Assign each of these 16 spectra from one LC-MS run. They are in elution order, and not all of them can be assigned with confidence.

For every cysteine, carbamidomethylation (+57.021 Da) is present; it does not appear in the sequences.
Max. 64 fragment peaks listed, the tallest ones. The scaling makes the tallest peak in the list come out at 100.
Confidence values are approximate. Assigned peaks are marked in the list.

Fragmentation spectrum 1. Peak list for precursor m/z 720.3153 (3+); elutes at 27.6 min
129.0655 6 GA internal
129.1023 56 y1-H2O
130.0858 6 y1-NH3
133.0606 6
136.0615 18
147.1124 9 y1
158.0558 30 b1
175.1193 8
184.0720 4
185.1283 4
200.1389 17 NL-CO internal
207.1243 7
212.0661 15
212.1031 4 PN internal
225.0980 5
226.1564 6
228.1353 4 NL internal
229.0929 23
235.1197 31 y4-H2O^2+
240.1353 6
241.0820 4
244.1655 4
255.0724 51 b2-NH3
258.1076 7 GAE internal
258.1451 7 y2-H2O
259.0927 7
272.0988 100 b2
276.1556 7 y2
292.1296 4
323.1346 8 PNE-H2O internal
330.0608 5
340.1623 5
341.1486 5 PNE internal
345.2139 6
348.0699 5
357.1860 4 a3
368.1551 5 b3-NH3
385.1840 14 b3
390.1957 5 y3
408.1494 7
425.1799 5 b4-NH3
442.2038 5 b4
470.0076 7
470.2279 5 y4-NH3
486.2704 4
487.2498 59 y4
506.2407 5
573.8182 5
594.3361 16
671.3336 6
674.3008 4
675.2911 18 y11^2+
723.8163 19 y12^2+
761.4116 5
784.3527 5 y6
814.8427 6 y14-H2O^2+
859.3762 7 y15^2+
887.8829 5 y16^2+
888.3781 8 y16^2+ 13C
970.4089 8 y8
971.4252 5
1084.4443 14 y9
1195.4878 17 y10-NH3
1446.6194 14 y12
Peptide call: [Carbamyl]-NNLGAEAPHQNGECHPNEK (0.85)
Theoretical neutral mass: 2157.9246 Da
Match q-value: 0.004
Protein: Heat shock protein 105 kDa (Hsph1, Q61699)
Position in protein: 832-850
Stretches of unproven order: A5-A7, H9-Q10, G12-E13, C14-H15

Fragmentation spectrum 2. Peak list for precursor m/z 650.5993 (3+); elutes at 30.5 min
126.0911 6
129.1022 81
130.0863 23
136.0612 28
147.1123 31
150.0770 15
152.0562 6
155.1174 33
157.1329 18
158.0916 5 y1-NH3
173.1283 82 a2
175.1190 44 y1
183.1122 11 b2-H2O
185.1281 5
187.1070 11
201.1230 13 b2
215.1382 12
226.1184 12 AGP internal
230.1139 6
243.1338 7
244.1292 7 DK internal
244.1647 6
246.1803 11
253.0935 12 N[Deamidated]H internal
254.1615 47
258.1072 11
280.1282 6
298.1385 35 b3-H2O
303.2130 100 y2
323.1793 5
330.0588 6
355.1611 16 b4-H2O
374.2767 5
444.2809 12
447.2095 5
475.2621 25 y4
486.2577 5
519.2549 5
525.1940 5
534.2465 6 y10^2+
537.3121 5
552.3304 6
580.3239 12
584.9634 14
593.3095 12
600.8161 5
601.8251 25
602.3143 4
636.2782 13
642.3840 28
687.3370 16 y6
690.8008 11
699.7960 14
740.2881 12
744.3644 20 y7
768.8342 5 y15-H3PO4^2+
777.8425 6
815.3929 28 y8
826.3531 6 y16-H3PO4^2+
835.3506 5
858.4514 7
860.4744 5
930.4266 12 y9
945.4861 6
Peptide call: SLDGVS[Phospho]EN[Deamidated]HDAGPDGDKR (0.90)
Theoretical neutral mass: 1948.7800 Da
Protein: Erythrocyte membrane protein band 4.1 like 1 (Epb41l1, A0A2R8VHB6)
Position in protein: 125-142
Stretches of unproven order: S1-L2, D3-N8, P13-D14, G15-D16

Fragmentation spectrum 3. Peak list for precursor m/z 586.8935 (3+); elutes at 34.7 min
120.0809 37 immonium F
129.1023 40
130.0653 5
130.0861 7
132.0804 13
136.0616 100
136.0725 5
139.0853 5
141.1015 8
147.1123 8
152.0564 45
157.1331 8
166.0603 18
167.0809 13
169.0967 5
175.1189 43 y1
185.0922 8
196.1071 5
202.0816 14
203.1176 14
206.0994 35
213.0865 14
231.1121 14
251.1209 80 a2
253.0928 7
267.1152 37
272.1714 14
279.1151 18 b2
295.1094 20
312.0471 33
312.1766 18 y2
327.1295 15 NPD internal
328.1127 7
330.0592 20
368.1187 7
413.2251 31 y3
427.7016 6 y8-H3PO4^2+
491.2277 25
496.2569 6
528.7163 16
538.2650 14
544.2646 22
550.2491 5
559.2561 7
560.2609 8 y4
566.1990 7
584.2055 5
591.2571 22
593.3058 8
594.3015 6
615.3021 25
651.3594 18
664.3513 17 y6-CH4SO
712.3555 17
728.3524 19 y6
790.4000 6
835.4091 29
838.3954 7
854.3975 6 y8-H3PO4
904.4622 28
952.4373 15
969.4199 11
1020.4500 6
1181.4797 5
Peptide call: MFSNPDNGS[Phospho]PAM[Oxidation]THR as its M+1 isotope (0.25) / MFS[Phospho]NPDN[Deamidated]GSPAM[Oxidation]THR (0.15) / MFS[Phospho]N[Deamidated]PDNGSPAM[Oxidation]THR (0.10)

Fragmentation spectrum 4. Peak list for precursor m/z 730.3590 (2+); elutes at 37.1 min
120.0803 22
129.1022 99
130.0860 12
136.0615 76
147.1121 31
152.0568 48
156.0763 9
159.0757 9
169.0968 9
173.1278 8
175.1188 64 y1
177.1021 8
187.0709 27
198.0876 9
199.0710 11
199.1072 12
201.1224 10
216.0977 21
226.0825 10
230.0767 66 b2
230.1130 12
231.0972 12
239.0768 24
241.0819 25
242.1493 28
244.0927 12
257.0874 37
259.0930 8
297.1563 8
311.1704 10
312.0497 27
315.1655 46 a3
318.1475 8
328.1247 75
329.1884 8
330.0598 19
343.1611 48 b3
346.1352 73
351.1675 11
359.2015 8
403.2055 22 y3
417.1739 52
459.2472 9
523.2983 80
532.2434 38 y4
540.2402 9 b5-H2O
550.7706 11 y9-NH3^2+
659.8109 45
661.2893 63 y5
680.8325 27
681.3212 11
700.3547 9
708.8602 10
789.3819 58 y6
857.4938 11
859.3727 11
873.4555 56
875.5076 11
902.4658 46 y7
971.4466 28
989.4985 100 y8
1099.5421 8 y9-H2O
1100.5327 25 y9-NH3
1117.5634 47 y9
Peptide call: [Carbamyl]-GEIQSLKEENNR (0.85)
Theoretical neutral mass: 1458.7063 Da
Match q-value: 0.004
Protein: Unconventional myosin-Va (Myo5a, Q99104)
Position in protein: 1342-1353
Stretches of unproven order: G1-E2

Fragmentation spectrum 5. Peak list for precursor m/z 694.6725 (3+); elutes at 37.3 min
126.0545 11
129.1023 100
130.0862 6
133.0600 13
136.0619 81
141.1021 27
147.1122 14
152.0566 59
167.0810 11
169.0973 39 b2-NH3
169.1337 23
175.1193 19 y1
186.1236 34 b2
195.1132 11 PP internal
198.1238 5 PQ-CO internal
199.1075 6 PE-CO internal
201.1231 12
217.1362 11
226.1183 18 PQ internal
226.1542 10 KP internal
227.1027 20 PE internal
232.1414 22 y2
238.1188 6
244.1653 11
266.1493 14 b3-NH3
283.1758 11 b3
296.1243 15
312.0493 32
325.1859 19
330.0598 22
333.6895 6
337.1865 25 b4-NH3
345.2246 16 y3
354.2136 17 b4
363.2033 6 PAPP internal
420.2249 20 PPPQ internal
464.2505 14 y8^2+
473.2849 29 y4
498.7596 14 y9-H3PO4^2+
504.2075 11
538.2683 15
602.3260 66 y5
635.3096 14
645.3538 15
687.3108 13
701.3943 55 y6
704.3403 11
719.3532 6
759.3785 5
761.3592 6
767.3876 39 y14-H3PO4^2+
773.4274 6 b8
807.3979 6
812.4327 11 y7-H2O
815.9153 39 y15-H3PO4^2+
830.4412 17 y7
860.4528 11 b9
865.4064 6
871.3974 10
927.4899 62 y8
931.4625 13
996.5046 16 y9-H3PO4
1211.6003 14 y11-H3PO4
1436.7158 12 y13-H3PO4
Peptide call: GKPAPPPQSQS[Phospho]PEVEQLGR (0.98)
Theoretical neutral mass: 2080.9943 Da
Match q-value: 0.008
Protein: Nuclear pore complex protein Nup98-Nup96 (Nup98, Q6PFD9)
Position in protein: 924-942
Stretches of unproven order: G1-K2, P5-Q8, Q10-S11

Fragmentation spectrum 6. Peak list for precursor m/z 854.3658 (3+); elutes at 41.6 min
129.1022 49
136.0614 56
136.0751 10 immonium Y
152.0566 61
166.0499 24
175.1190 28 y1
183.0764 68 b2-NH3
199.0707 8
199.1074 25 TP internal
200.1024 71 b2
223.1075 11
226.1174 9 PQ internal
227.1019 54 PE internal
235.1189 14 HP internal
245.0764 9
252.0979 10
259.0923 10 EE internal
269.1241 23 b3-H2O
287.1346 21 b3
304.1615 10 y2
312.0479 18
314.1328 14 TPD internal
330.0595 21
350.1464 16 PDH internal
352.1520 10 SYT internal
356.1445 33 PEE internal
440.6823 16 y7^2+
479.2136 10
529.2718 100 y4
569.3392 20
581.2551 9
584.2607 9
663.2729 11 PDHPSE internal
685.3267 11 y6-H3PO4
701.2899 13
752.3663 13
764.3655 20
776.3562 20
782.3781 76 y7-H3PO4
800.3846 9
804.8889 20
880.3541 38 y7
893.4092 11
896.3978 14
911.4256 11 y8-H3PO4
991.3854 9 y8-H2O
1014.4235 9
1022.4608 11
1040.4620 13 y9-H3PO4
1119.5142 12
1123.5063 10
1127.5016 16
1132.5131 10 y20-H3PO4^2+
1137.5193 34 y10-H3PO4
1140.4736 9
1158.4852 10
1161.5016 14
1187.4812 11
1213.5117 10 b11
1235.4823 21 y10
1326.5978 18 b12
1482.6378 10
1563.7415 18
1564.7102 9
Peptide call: AQSYTPDHPSELPEEPSS[Phospho]PQER (0.80) / AQSYTPDHPSELPEEPS[Phospho]SPQER (0.15)
These differ only in where the modification sits.
Protein: Microtubule-associated protein 2 (Map2, P20357)
Position in protein: 638-659

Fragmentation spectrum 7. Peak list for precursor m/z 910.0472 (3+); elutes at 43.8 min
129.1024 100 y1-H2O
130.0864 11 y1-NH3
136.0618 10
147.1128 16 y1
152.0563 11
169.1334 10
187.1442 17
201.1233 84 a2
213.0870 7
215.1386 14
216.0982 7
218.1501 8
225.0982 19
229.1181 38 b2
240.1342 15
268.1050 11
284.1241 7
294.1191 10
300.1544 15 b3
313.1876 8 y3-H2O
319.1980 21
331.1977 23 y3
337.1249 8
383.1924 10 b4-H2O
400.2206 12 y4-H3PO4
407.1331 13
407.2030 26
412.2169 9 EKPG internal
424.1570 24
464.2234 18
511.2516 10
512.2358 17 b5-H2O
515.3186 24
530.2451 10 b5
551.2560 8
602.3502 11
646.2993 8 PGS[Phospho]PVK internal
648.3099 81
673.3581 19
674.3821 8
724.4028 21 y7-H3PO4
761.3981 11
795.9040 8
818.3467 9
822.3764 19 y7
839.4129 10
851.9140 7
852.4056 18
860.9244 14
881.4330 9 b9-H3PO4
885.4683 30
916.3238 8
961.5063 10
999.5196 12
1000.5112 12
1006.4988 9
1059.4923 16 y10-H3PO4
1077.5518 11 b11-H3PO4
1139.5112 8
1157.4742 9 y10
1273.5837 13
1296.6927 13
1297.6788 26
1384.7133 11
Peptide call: DIATEKPGS[Phospho]PVKS[Phospho]TPAS[Phospho]PVQS[Phospho]PSK (0.40) / DIATEKPGS[Phospho]PVKST[Phospho]PAS[Phospho]PVQS[Phospho]PSK (0.35) / DIATEKPGSPVKS[Phospho]T[Phospho]PAS[Phospho]PVQS[Phospho]PSK (0.05)
These differ only in where the modification sits.

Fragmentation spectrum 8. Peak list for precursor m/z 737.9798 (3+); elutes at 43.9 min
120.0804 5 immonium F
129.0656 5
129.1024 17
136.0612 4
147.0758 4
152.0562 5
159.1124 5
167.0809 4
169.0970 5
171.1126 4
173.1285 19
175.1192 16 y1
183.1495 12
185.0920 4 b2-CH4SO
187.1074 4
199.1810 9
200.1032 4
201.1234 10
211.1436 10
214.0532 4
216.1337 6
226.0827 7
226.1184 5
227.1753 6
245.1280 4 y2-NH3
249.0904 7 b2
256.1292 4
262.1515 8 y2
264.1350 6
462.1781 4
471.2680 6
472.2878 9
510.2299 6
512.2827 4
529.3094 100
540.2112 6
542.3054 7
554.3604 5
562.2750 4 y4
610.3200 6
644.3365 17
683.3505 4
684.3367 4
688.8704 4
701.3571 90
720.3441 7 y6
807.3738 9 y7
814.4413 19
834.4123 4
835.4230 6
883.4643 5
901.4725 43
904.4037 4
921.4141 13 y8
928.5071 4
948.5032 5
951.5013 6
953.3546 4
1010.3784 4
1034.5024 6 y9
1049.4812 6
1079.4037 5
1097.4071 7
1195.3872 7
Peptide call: TM[Oxidation]TTNSS[Phospho]DPFLNSGTYHSR (0.35) / TM[Oxidation]TTNS[Phospho]SDPFLNSGTYHSR (0.20) / TM[Oxidation]TT[Phospho]NSSDPFLNSGTYHSR (0.15) / TM[Oxidation]T[Phospho]TNSSDPFLNSGTYHSR (0.15)
These differ only in where the modification sits.
Protein: Transcriptional coactivator YAP1 (Yap1, P46938)
Position in protein: 361-379

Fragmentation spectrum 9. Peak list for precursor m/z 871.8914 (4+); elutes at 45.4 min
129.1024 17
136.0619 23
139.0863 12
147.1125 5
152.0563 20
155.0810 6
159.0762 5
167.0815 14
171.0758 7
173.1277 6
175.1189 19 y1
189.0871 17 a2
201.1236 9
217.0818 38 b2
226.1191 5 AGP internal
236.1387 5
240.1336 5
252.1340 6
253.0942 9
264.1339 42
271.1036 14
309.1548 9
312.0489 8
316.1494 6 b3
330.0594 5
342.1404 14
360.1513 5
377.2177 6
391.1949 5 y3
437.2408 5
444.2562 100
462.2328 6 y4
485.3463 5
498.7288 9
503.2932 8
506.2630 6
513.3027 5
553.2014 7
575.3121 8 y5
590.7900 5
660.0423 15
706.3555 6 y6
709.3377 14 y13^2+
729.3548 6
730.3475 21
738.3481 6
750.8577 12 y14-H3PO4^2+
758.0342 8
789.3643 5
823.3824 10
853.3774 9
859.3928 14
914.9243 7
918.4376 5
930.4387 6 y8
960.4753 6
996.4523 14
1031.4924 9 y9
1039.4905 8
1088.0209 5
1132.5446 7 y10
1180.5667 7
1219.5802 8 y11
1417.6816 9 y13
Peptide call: SEVTGETSLEKN[Deamidated]GQEAGPAT[Phospho]PTSTTSHMLASER (0.70) / SEVTGETSLEKNGQEAGPAT[Phospho]PTSTTSHMLASER as its M+1 isotope (0.15)
The 1 Da shift has two readings: isotope or deamidation.

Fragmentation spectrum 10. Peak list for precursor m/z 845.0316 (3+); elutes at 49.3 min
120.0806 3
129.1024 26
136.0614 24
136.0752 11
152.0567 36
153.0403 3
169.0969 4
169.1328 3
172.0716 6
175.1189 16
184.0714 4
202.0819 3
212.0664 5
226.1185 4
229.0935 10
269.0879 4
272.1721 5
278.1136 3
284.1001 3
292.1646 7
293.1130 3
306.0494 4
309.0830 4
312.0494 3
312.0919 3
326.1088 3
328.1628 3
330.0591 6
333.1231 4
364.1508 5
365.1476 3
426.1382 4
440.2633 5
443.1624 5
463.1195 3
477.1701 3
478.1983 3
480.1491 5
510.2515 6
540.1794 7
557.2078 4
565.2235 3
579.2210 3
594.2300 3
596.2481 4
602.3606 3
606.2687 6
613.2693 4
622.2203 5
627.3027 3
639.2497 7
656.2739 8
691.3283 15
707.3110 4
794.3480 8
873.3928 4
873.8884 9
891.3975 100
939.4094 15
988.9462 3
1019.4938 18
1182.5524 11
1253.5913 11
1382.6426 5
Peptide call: no confident match

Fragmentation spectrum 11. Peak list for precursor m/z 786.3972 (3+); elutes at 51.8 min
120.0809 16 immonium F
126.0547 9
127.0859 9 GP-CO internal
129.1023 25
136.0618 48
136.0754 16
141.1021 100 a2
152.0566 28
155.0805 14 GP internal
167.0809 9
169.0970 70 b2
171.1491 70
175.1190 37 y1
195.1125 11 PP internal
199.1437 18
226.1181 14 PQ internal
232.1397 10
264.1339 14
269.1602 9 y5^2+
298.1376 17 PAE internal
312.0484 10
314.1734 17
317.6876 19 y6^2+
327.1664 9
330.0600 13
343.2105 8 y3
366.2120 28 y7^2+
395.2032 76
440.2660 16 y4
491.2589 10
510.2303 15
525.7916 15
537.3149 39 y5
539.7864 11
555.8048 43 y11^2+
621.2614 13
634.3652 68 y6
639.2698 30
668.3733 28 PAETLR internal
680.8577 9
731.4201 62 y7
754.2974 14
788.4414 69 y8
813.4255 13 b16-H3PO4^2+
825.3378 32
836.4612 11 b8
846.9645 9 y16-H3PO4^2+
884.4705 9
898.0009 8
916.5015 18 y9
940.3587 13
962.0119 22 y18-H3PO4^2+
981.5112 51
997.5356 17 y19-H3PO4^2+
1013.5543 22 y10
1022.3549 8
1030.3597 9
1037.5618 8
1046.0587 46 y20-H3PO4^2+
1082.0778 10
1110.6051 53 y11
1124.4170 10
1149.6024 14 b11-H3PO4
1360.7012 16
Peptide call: PAPAETLRPFS[Phospho]PPQGPPPPPAR (0.98)
Theoretical neutral mass: 2356.1729 Da
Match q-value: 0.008
Stretches of unproven order: P1-A2, P3-R8, P9-S11, P20-A21

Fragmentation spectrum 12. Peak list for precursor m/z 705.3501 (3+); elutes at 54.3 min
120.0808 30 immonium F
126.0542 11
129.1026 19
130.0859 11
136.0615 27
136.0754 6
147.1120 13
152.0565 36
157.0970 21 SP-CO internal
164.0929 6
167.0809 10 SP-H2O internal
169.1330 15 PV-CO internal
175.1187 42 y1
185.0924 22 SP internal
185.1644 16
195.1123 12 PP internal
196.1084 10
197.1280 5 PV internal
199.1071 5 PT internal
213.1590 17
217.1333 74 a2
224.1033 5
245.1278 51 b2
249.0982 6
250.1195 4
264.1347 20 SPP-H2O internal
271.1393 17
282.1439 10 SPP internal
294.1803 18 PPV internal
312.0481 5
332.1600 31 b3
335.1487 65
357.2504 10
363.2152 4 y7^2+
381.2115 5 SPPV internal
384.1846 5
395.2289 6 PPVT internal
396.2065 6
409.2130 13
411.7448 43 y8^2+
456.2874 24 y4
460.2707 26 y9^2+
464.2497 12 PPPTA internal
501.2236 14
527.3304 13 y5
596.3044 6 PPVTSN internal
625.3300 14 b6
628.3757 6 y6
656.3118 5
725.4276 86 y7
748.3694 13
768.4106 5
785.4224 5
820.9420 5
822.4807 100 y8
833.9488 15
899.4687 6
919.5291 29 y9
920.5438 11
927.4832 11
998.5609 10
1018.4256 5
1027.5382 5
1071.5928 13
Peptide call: PFSPPVTSNTS[Phospho]PPPTAPLAR (0.55) / PFSPPVTS[Phospho]NTSPPPTAPLAR (0.20) / PFSPPVTSNT[Phospho]SPPPTAPLAR (0.10) / PFSPPVT[Phospho]SNTSPPPTAPLAR (0.10)
These differ only in where the modification sits.
Protein: F-BAR domain only protein 2 (Fcho2, Q3UQN2)
Position in protein: 485-504

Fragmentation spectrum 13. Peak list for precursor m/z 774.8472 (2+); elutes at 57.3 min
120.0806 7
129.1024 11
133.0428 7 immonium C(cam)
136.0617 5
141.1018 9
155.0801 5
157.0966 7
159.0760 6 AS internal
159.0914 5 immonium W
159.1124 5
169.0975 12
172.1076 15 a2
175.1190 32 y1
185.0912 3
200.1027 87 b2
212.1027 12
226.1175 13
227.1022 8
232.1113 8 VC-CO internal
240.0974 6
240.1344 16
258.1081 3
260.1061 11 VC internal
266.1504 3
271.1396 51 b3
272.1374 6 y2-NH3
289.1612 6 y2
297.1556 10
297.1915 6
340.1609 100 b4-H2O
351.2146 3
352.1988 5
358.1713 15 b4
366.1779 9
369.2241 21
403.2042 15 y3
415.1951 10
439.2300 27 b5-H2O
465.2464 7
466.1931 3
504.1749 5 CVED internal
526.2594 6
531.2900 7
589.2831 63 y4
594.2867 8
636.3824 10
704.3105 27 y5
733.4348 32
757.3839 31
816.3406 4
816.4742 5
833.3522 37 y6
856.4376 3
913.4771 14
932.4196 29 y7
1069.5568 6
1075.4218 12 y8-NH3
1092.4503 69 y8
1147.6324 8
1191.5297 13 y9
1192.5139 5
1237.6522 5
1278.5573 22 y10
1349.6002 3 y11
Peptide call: [Carbamyl]-GVASVCVEDWNNR (0.90)
Theoretical neutral mass: 1547.6787 Da
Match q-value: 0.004
Protein: Immunoglobulin heavy constant mu (Ighm, P01872)
Position in protein: 287-299
Stretches of unproven order: G1-V2

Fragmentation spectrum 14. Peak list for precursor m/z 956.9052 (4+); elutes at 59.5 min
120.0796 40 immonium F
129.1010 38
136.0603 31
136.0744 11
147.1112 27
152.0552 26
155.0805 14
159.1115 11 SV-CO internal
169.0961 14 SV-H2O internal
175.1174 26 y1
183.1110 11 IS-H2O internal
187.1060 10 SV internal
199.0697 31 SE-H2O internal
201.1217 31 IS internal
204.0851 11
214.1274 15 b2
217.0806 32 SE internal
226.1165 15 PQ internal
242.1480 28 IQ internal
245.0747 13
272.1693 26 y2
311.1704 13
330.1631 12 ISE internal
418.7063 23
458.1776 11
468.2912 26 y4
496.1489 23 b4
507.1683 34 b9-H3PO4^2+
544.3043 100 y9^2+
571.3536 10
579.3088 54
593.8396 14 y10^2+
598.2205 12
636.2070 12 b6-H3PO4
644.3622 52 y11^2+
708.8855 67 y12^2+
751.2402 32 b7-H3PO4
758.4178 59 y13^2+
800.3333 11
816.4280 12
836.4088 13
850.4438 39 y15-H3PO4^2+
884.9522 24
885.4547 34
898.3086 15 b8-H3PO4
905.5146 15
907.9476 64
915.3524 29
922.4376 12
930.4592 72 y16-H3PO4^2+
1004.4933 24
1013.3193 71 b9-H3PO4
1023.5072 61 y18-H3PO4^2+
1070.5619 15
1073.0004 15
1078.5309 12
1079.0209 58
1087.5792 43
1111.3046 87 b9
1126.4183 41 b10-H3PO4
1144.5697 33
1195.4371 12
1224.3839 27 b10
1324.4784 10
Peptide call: RGS[Phospho]DAS[Phospho]DFDISEIQSVCS[Phospho]DVETVPQTHRPVPR (0.95)
Theoretical neutral mass: 3823.5951 Da
Protein: Dystonin (Dst, Q91ZU6)
Position in protein: 7331-7362
Stretches of unproven order: R1-G2, S3-D4, A5-D9, S11-D19, P24-R28, P29-V30

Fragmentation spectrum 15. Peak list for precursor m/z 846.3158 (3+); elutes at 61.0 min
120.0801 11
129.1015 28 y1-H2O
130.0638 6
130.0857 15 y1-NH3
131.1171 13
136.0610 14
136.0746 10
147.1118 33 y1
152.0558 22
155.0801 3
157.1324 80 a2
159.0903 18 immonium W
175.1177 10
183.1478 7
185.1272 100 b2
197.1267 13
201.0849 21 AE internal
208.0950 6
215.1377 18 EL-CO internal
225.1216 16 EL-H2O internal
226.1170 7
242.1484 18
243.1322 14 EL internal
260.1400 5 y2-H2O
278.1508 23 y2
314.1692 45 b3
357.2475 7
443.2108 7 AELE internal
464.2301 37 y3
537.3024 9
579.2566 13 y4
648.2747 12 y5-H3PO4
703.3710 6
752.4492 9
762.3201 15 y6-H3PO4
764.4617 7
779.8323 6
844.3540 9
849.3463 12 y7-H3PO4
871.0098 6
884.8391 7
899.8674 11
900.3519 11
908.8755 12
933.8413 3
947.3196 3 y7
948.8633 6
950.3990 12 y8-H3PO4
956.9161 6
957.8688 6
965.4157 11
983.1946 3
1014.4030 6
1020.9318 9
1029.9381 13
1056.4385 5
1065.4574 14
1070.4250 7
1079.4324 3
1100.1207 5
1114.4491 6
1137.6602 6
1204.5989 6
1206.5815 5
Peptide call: IAELEEERS[Phospho]QGS[Phospho]TSNS[Phospho]DWMK (0.75) / IAELEEERS[Phospho]QGS[Phospho]TS[Phospho]NSDWMK (0.10)
These differ only in where the modification sits.
Protein: Microtubule-associated protein 1B (Map1b, P14873)
Position in protein: 328-347

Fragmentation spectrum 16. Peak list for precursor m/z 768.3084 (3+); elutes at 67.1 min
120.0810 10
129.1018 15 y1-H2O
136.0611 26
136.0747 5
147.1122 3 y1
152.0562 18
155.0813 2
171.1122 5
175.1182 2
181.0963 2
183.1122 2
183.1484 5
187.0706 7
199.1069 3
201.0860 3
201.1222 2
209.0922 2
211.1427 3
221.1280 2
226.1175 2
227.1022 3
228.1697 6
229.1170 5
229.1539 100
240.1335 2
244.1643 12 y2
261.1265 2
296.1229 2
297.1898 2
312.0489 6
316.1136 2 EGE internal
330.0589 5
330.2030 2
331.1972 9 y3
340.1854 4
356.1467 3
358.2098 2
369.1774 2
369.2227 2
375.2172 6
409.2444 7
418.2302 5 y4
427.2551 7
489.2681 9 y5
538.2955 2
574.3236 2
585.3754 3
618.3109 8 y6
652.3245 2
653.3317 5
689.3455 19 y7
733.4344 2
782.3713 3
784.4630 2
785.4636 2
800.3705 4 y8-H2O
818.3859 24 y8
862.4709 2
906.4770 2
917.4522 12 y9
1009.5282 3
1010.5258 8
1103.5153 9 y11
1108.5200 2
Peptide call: SS[Phospho]KAS[Phospho]LGS[Phospho]LEGEVEAEASSPK (0.30) / S[Phospho]SKAS[Phospho]LGS[Phospho]LEGEVEAEASSPK (0.25) / S[Phospho]S[Phospho]KASLGS[Phospho]LEGEVEAEASSPK (0.20) / S[Phospho]S[Phospho]KAS[Phospho]LGSLEGEVEAEASSPK (0.15)
These differ only in where the modification sits.
Protein: AHNAK nucleoprotein (Ahnak, E9Q616)
Position in protein: 5518-5538

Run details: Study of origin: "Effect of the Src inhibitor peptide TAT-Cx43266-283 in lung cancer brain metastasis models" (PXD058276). Origin (species): Mus musculus. The study tests whether the Src inhibitor peptide TAT-Cx43266-283 acts against lung cancer brain metastasis, using cancer stem cells from the murine LLC lung cancer line in vitro and as intracranial implants in immunocompetent mice. Phosphoproteomics of cells or brain tumour tissue was used to find signalling pathways changed by the peptide. Sample conditions: extract: phosphopeptides (titanium dioxide enrichment). Proteins were subjected to digestion with trypsin. The spectra were recorded on Q Exactive.